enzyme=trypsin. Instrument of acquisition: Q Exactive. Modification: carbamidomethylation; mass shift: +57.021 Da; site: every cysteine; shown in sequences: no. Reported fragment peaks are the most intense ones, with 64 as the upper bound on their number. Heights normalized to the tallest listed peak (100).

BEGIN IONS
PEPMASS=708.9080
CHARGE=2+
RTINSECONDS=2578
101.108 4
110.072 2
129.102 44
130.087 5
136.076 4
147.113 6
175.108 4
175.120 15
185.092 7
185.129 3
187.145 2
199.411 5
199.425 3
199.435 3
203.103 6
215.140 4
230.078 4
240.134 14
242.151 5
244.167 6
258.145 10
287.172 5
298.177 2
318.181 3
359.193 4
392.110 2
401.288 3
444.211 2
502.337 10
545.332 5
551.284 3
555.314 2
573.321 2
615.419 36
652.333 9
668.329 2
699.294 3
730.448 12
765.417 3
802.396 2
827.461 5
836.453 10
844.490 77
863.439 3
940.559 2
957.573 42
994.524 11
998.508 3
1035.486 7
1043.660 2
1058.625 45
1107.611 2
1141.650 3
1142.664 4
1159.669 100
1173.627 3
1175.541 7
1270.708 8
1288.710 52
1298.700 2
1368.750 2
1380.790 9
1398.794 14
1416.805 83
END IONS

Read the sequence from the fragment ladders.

In neutral form, the 2+ precursor at m/z 708.9080 has a mass of 1415.801 Da.

y series (read from the C-terminus; start 19.018, water plus a proton):
y1 175.120: +156.102 = R
y3 401.288: +226.168 = perhaps L/I + L/I
y4 502.337: +101.049 = T
y5 615.419: +113.082 = L/I
y6 730.448: +115.029 = D
y7 844.490: +114.042 = N
y8 957.573: +113.083 = L/I
y9 1058.625: +101.052 = T
y10 1159.669: +101.044 = T
y11 1288.710: +129.041 = E
From the final y ion to the whole peptide (MH+): 128.10 = K

b ladder from the N-terminus, baseline proton = 1.007:
b2 258.145: +257.138 = a gap that could be E + K, or R + T
b3 359.193: +101.048 = T
b5 573.321: +214.128 = a gap that could be L/I + T
b7 802.396: +229.075 = a gap that could be D + N

Result: KETTLNDLT<gap 226.168>R, incomplete where a mass is shown. I and L are not distinguished.

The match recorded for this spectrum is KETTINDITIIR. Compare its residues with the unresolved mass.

Gap 226.168 -> II (226.168)
The whole peptide comes to 1415.798 Da, against 1415.801 measured.

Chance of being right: 0.99
Interpreted peaks: a1 (101.11); int(TT-CO) (175.11); y1 (175.12); int(TT-H2O) (185.09); int(TI-CO) (187.15); int(TT) (203.10); int(TI) (215.14); int(ND) (230.08); b2-H2O (240.13); b2 (258.15); b3 (359.19); y3 (401.29); int(TIND) (444.21); y4 (502.34); a5 (545.33); b5-H2O (555.31); b5 (573.32); y5 (615.42); y6 (730.45); b7 (802.40); y7-NH3 (827.46); y7 (844.49); y8 (957.57); b9-H2O (998.51); y9 (1058.63); y10-H2O (1141.65); y10 (1159.67); y11-H2O (1270.71); y11 (1288.71); prec (1416.81)